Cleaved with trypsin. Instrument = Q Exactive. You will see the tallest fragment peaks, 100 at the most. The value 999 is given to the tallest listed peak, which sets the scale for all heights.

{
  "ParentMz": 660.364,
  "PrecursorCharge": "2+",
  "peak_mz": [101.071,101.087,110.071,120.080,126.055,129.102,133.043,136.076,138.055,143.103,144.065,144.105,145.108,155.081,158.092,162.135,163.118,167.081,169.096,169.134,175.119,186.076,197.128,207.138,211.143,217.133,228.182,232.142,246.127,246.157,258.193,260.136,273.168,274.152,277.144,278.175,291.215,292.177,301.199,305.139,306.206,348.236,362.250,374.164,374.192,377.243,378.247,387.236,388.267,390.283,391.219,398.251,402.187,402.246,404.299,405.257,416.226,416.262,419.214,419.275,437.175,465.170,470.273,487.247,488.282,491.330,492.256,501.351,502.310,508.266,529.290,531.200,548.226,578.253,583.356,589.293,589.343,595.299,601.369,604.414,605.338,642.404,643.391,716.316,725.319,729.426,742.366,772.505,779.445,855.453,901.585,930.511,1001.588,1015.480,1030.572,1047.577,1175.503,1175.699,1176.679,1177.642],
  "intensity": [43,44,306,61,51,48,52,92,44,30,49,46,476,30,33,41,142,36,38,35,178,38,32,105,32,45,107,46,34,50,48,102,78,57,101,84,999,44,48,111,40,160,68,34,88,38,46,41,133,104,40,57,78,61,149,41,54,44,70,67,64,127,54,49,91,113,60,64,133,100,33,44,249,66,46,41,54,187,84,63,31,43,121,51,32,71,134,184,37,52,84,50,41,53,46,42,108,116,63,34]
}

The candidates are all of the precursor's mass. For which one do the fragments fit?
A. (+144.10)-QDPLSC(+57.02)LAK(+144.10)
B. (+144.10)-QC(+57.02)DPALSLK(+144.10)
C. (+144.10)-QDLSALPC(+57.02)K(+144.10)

B fits best. A count of matched b and y ions gives 4 for A, 8 for B and 3 for C.

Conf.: very strong
Identified fragments:
101.071 → imm Q
133.043 → imm C(cam)
145.108 → whole tag
273.168 → b1
291.215 → y1
378.247 → y6-NH3^2
404.299 → y2
491.330 → y3
531.200 → b3-NH3
548.226 → b3
604.414 → y4
716.316 → b5
772.505 → y6